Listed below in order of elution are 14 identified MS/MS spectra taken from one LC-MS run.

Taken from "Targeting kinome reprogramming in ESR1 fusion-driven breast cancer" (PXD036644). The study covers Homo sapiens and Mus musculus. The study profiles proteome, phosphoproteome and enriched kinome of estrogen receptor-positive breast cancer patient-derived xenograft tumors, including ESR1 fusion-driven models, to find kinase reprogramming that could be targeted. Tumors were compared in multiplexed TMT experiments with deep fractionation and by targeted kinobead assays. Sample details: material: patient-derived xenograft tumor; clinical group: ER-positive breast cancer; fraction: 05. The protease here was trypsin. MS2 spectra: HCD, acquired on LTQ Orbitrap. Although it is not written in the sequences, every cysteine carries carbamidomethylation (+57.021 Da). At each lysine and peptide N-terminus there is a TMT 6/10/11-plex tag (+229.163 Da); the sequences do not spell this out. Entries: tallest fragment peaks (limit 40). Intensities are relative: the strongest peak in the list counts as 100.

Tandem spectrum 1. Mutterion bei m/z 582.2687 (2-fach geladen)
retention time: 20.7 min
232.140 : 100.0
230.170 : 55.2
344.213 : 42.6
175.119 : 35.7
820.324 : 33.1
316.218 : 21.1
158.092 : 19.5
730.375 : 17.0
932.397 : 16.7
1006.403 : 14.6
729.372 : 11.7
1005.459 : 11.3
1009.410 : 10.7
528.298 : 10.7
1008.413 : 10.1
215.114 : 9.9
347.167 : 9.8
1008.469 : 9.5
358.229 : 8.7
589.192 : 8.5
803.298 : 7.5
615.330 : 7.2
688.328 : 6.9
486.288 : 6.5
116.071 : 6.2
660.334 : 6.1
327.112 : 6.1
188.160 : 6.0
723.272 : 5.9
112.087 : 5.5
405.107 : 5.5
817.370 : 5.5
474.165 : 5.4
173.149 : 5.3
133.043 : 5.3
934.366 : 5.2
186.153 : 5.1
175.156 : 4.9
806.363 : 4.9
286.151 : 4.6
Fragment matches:
mz,ion
175.12,y1 +R
232.14,y2 +G
347.17,y3 +D
723.27,y6 +SCE
820.32,y7 +P
344.21,b1 +N
528.30,b3 +PS
688.33,b4 +C
817.37,b5 +E
932.40,b6 +D
158.09,y1-NH3
215.11,y2-NH3
803.30,y7-NH3
316.22,a1
660.33,a4
405.11,internal-CED
474.17,internal-PSCE
589.19,internal-PSCED
112.09,imm(R-NH3)
133.04,imm(C(cam))
230.17,whole tag
Match: NPSCEDGR (almost certain, 99%)
Mods: only the fixed ones
Molecular formula: C42[13C]4H75N14[15N]O18S
Error: -1.0 ppm
Cleavages seen: 7 of 7
From protein: 7SK snRNA methylphosphate capping enzyme (MEPCE, Q7L2J0)
Order not shown by the fragments: none

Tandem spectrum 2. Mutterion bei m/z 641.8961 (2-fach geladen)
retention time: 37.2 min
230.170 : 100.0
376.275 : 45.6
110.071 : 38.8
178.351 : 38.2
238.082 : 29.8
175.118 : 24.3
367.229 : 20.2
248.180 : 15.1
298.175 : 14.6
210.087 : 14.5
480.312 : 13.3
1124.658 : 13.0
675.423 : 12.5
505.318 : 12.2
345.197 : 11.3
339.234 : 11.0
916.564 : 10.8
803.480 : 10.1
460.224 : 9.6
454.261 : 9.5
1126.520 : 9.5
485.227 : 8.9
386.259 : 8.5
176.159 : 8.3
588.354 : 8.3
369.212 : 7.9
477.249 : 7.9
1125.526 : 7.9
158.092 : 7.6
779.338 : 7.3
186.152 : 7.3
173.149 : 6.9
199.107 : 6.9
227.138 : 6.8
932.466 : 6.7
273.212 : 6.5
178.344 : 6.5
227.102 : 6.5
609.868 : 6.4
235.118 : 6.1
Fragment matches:
mz,ion
376.28,y1 +K
505.32,y2 +E
675.42,y4 +GL
803.48,y5 +Q
916.56,y6 +I
367.23,b1 +H
480.31,b2 +I
454.26,b6^2
339.23,a1
110.07,imm(H)
230.17,whole tag
Match: HIQGLEK (almost certain, 98%)
Mods: only the fixed ones
Molecular formula: C52[13C]8H101N13[15N]2O15
Error: -2.7 ppm
Cleavages seen: 5 of 6
From protein: Eukaryotic translation initiation factor 2D (EIF2D, P41214)
Order not shown by the fragments: G4-L5

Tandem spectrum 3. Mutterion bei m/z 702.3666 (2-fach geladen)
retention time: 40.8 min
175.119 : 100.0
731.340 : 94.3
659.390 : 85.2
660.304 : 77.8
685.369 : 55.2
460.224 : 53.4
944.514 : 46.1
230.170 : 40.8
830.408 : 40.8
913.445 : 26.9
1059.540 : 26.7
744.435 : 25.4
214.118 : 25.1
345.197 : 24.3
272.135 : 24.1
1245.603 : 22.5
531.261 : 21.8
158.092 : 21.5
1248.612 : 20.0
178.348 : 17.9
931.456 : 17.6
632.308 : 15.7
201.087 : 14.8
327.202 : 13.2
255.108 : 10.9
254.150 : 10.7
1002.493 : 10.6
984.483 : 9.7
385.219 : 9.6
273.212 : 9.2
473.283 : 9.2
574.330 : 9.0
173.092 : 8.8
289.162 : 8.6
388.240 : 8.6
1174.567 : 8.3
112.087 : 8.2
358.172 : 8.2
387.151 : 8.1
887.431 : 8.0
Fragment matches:
mz,ion
175.12,y1 +R
289.16,y2 +N
473.28,y4 +AL
574.33,y5 +T
744.44,y7 +AV
944.51,y9 +AE
1059.54,y10 +D
345.20,b1 +D
460.22,b2 +D
531.26,b3 +A
660.30,b4 +E
731.34,b5 +A
830.41,b6 +V
931.46,b7 +T
1002.49,b8 +A
158.09,y1-NH3
272.14,y2-NH3
385.22,y3-NH3
913.45,b7-H2O
984.48,b8-H2O
632.31,a4
173.09,internal-TA
201.09,internal-AE
387.15,internal-DAEA
112.09,imm(R-NH3)
230.17,whole tag
Match: DDAEAVTALNR (almost certain, 99%)
Mods: only the fixed ones
Molecular formula: C55[13C]4H99N16[15N]O22
Error: -4.9 ppm
Cleavages seen: 10 of 10
Order not shown by the fragments: none

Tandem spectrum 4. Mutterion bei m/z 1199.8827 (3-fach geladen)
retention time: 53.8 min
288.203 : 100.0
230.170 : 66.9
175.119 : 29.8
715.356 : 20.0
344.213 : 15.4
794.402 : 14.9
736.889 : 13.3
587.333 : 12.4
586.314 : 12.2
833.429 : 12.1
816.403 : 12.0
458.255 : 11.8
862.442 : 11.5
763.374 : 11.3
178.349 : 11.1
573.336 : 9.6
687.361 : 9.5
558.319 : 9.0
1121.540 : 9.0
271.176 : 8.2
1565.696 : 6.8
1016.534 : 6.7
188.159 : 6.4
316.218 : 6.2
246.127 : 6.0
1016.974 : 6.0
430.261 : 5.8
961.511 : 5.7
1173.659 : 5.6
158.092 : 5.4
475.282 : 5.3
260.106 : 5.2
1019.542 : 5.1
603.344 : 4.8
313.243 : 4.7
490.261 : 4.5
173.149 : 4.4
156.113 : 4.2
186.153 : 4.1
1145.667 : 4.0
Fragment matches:
mz,ion
175.12,y1 +R
288.20,y2 +L
490.26,y4 +SD
603.34,y5 +L
763.37,y6 +C
862.44,y7 +V
961.51,y8 +V
1121.54,y9 +C
1565.70,y13
344.21,b1 +N
458.26,b2 +N
586.31,b3 +Q
715.36,b4 +E
816.40,b5 +T
1173.66,b6 +K
587.33,b6^2
736.89,b9^2 +PSD
794.40,b10^2 +D
1016.97,b14^2
158.09,y1-NH3
271.18,y2-NH3
316.22,a1
430.26,a2
558.32,a3
687.36,a4
1145.67,a6
260.11,internal-CV
230.17,whole tag
Match: NNQETKPSDDENSDNSNECVVCLSDLR (almost certain, 99%)
Mods: only the fixed ones
Molecular formula: C137[13C]8H235N41[15N]2O59S2
Error: -2.7 ppm
Cleavages seen: 17 of 26
From protein: E3 ubiquitin-protein ligase MGRN1 (MGRN1, O60291)
Order not shown by the fragments: P7-D9, E11-D14, N15-E18, S24-D25

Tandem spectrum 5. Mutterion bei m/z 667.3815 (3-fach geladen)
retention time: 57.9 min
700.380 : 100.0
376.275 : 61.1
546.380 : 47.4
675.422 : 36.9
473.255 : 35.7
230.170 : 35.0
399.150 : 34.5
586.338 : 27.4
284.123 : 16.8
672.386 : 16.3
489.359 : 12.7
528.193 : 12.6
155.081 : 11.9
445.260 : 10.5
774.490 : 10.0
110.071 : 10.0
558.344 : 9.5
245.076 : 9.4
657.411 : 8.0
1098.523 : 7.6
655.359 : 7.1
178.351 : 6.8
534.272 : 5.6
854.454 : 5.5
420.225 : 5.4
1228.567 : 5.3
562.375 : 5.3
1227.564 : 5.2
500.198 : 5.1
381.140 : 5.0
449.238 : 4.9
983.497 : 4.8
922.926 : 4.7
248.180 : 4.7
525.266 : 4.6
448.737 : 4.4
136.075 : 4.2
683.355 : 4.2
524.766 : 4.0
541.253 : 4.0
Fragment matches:
mz,ion
376.28,y1 +K
562.38,y3 +SV
420.23,b5^2
448.74,b6^2 +G
110.07,imm(H)
230.17,whole tag
449.24,b6^2 M+1
Match: IETEHGTSILQSVK (highly likely, 90%)
Mods: only the fixed ones
Molecular formula: C82[13C]8H152N20[15N]2O28
Error: -6.4 ppm
Cleavages seen: 4 of 13
From protein: Protein FAM185A (FAM185A, Q8N0U4)
Order not shown by the fragments: I1-H5, T7-Q11, S12-V13

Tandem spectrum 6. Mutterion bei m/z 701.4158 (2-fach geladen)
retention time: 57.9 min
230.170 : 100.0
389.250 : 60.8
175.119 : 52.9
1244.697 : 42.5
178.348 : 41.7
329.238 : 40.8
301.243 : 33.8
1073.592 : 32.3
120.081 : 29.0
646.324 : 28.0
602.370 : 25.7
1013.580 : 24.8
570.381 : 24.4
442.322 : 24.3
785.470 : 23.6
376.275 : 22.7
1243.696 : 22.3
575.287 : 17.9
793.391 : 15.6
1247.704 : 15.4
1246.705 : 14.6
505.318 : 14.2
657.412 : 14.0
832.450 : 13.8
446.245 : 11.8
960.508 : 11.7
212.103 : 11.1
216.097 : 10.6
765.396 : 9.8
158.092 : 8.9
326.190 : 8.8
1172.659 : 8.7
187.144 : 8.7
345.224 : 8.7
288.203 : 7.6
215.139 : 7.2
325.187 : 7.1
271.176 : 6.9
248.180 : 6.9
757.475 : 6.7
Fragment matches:
mz,ion
175.12,y1 +R
288.20,y2 +L
389.25,y3 +T
832.45,y7
960.51,y8 +Q
1073.59,y9 +L
329.24,b1 +V
442.32,b2 +L
570.38,b3 +Q
657.41,b4 +S
785.47,b5 +Q
1013.58,b7 +LD
158.09,y1-NH3
271.18,y2-NH3
301.24,a1
757.48,a5
187.14,internal-TL-CO
215.14,internal-TL
216.10,internal-QS
230.17,whole tag
Match: VLQSQLDTLR (almost certain, 99%)
Mods: only the fixed ones
Molecular formula: C58[13C]4H109N16[15N]O19
Error: -1.4 ppm
Cleavages seen: 8 of 9
From protein: Tripartite motif-containing protein 3 (TRIM3, O75382)
Order not shown by the fragments: L6-D7

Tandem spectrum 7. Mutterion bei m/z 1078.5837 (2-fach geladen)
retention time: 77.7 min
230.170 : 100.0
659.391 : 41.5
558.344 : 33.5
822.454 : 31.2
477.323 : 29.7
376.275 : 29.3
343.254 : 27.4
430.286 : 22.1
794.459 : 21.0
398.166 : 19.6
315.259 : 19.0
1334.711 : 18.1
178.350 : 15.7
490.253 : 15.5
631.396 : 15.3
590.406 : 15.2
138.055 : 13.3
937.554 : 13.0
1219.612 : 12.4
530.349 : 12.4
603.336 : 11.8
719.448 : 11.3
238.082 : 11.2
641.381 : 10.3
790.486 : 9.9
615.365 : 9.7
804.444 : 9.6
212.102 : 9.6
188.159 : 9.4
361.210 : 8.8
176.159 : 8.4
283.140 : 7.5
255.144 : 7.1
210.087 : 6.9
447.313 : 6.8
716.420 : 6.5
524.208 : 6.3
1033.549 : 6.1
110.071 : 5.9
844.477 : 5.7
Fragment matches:
mz,ion
361.21,b1 +M
490.25,b2 +E
603.34,b3 +L
716.42,b4 +L
844.48,b5 +Q
255.14,y2-NH3
230.17,whole tag
Match: MELLQAEGATAVTGVPSPR (highly likely, 90%)
Mods: only the fixed ones
Molecular formula: C90[13C]4H159N24[15N]O30S
Error: +0.9 ppm
Cleavages seen: 5 of 18
From protein: Myotonin-protein kinase (DMPK, Q09013)
Order not shown by the fragments: A6-R19

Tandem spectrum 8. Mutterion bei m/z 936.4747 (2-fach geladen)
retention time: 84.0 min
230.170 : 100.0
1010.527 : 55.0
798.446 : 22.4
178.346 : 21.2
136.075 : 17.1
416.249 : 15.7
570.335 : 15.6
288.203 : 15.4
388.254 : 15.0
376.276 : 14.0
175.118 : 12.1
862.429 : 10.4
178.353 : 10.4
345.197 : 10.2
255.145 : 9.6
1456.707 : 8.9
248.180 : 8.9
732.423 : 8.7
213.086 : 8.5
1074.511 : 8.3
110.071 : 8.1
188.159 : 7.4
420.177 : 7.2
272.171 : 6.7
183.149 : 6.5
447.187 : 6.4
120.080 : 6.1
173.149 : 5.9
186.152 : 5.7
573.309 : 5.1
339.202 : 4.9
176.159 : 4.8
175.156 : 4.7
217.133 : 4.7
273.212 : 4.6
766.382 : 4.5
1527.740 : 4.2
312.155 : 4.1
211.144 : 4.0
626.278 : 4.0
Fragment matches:
mz,ion
175.12,y1 +R
272.17,y2 +P
570.34,y5 +GQL
798.45,y7 +VE
1010.53,y9 +PD
1456.71,y13
416.25,b1 +W
862.43,b5
1074.51,b7 +PD
255.15,y2-NH3
388.25,a1
312.16,internal-PDV
339.20,internal-QLP
447.19,internal-PFSD
626.28,internal-PDVEGQ
120.08,imm(F)
230.17,whole tag
Match: WPFSDPDVEGQLPR (highly likely, 90%)
Mods: only the fixed ones
Molecular formula: C83[13C]4H127N20[15N]O25
Error: -3.6 ppm
Cleavages seen: 6 of 13
From protein: Centrosomal protein of 68 kDa (CEP68, Q76N32)
Order not shown by the fragments: P2-D5, P6-D7, V8-E9, G10-L12

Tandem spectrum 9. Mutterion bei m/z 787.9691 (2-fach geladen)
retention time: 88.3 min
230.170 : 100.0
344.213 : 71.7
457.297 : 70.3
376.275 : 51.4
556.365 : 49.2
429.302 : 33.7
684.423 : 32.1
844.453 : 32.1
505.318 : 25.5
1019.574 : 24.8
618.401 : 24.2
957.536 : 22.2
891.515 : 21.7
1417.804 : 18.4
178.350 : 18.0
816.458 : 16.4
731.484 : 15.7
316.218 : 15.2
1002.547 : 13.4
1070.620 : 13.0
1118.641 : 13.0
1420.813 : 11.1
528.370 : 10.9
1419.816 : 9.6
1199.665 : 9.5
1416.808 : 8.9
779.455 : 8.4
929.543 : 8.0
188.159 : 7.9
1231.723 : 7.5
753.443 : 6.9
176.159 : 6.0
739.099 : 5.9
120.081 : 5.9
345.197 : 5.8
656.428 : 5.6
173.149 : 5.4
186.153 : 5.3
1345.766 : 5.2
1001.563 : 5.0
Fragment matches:
mz,ion
376.28,y1 +K
505.32,y2 +E
618.40,y3 +L
731.48,y4 +L
891.52,y5 +C
1019.57,y6 +Q
1118.64,y7 +V
1231.72,y8 +L
344.21,b1 +N
457.30,b2 +L
556.37,b3 +V
684.42,b4 +Q
844.45,b5 +C
957.54,b6 +L
1070.62,b7 +L
1199.67,b8 +E
1001.56,y6-H2O
1002.55,y6-NH3
316.22,a1
429.30,a2
528.37,a3
656.43,a4
816.46,a5
929.54,a6
779.46,prec-NH3^2
230.17,whole tag
Match: NLVQCLLEK (almost certain, 99%)
Mods: only the fixed ones
Molecular formula: C64[13C]8H125N15[15N]2O19S
Error: -2.0 ppm
Cleavages seen: 8 of 8
From protein: Transcription termination factor 4, mitochondrial (MTERF4, Q7Z6M4)
Order not shown by the fragments: none

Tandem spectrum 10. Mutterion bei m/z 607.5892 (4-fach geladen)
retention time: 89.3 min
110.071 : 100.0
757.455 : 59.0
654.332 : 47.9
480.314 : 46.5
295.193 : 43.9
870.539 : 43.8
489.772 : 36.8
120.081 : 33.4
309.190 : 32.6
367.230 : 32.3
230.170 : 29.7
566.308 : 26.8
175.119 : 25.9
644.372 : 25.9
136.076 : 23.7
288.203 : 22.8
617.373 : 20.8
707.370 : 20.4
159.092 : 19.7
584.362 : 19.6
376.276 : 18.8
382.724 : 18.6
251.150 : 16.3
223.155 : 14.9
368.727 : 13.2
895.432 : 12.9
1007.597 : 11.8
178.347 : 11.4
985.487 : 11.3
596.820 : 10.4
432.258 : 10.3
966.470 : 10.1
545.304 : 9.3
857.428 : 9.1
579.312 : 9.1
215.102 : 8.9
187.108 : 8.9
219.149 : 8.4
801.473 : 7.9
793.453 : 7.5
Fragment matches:
mz,ion
175.12,y1 +R
288.20,y2 +L
545.30,y4 +QE
644.37,y5 +V
757.46,y6 +I
870.54,y7 +I
1007.60,y8 +H
367.23,b1 +H
480.31,b2 +L
617.37,b3 +H
309.19,b3^2
382.72,b4^2 +F
432.26,b5^2 +V
489.77,b6^2 +D
596.82,b8^2 +VD
654.33,b9^2 +D
187.11,internal-VD-CO
215.10,internal-VD
223.16,internal-LH-CO
251.15,internal-LH
110.07,imm(H)
120.08,imm(F)
230.17,whole tag
Match: HLHFVDVDDLHIIVQELR (almost certain, 99%)
Mods: only the fixed ones
Molecular formula: C108[13C]4H176N29[15N]O30
Error: +0.2 ppm
Cleavages seen: 15 of 17
From protein: von Willebrand factor A domain-containing protein 1 (VWA1, Q6PCB0)
Order not shown by the fragments: V7-D8, Q15-E16

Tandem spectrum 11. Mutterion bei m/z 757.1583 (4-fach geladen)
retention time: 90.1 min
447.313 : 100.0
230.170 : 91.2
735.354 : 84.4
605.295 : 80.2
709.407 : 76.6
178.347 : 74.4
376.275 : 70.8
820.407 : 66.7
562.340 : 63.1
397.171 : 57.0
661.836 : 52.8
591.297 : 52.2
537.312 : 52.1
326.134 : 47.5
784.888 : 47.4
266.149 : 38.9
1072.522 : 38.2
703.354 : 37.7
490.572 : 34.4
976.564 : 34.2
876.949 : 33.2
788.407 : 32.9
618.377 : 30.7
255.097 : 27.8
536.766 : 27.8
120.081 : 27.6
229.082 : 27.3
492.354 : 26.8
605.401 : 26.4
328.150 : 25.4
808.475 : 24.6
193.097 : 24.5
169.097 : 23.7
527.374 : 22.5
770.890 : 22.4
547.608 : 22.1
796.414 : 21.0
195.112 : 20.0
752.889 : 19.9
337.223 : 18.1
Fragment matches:
mz,ion
376.28,y1 +K
447.31,y2 +A
562.34,y3 +D
709.41,y4 +F
808.48,y5 +V
976.56,y7 +PA
537.31,y8^2 +P
796.41,b6
1072.52,b8 +FE
536.77,b8^2
605.30,b9^2 +H
661.84,b10^2 +L
735.35,b11^2 +M(ox)
490.57,b11^3
784.89,b12^2 +V
820.41,b13^2 +A
876.95,b14^2 +L
169.10,internal-PA
195.11,internal-PP
266.15,internal-PPA
120.08,imm(F)
230.17,whole tag
Match: GDLSGHFEHLM(ox)VALVTPPAVFDAK (almost certain, 99%)
Mods: oxidation on M11
Molecular formula: C133[13C]8H219N31[15N]2O38S
Error: -3.6 ppm
Cleavages seen: 15 of 23
From protein: Annexin A3 (ANXA3, P12429)
Order not shown by the fragments: G1-H6, F7-E8, V15-T16, P18-A19

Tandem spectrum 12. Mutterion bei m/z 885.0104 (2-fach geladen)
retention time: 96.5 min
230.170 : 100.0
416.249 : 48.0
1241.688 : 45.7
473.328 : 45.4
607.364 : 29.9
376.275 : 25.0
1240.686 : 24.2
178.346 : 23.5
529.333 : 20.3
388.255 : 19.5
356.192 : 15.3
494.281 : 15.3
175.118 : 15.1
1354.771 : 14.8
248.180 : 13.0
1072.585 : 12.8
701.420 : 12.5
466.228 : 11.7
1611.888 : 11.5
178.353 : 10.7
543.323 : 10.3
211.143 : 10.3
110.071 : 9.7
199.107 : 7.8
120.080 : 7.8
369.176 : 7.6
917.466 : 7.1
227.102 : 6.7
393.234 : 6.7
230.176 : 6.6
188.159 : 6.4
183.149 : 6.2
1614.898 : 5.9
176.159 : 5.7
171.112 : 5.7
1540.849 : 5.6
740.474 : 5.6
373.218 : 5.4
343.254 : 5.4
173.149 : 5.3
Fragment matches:
mz,ion
175.12,y1 +R
373.22,y3 +PT
543.32,y5 +GL
917.47,y9
1240.69,y12 +PLI
416.25,b1 +W
529.33,b2 +L
356.19,y3-NH3
388.26,a1
230.17,whole tag
Match: WLPLITGSEGLPTR (highly likely, 90%)
Mods: only the fixed ones
Molecular formula: C79[13C]4H134N19[15N]O22
Error: -1.3 ppm
Cleavages seen: 6 of 13
From protein: Cytosolic endo-beta-N-acetylglucosaminidase (Engase, Q8BX80)
Order not shown by the fragments: P3-I5, T6-E9, G10-L11, P12-T13

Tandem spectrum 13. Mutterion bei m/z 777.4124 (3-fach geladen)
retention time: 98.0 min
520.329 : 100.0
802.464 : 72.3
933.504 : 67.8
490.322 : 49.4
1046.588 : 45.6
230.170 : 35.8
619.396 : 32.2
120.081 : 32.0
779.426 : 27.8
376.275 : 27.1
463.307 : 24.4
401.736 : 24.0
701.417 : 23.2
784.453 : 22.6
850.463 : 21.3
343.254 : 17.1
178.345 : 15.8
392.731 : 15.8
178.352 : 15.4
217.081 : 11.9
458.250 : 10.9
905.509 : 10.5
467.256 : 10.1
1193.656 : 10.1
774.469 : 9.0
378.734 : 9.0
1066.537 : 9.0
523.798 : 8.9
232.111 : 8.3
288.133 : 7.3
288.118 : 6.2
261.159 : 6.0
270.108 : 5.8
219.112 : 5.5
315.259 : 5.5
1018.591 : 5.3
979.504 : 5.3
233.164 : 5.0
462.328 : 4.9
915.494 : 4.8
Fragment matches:
mz,ion
376.28,y1 +K
463.31,y2 +S
520.33,y3 +G
619.40,y4 +V
779.43,y5 +C
850.46,y6 +A
979.50,y7 +E
1066.54,y8 +S
343.25,b1 +L
490.32,b2 +F
701.42,b4 +PN
802.46,b5 +T
933.50,b6 +M
1046.59,b7 +L
1193.66,b8 +F
784.45,b5-H2O
915.49,b6-H2O
315.26,a1
462.33,a2
774.47,a5
905.51,a6
1018.59,a7
217.08,internal-SE
219.11,internal-FA
233.16,internal-LF-CO
261.16,internal-LF
270.11,internal-ASE-H2O
288.12,internal-ASE
120.08,imm(F)
230.17,whole tag
Match: LFPNTMLFASEACVGSK (almost certain, 99%)
Mods: only the fixed ones
Molecular formula: C99[13C]8H170N22[15N]2O29S2
Error: -2.7 ppm
Cleavages seen: 15 of 16
Order not shown by the fragments: P3-N4

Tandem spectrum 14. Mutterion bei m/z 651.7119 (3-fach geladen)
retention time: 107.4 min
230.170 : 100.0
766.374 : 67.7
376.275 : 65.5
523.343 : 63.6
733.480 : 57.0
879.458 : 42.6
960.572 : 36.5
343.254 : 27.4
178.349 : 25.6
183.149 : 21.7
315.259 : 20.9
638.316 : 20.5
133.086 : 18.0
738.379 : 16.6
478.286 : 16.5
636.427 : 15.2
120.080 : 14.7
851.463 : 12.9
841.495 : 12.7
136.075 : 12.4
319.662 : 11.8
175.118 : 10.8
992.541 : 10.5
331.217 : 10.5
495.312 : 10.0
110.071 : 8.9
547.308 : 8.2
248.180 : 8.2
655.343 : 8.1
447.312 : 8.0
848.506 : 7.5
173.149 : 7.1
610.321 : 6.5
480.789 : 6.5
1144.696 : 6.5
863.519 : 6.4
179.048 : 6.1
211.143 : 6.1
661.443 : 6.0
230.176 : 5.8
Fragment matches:
mz,ion
376.28,y1 +K
523.34,y2 +F
636.43,y3 +I
733.48,y4 +P
848.51,y5 +D
331.22,b1 +T
478.29,b2 +F
638.32,b3 +C
766.37,b4 +Q
879.46,b5 +L
992.54,b6 +I
610.32,a3
738.38,a4
851.46,a5
183.15,internal-PI-CO
211.14,internal-PI
120.08,imm(F)
230.17,whole tag
Match: TFCQLILDPIFK (almost certain, 99%)
Mods: only the fixed ones
Molecular formula: C87[13C]8H151N17[15N]2O22S
Error: -3.7 ppm
Cleavages seen: 11 of 11
Order not shown by the fragments: none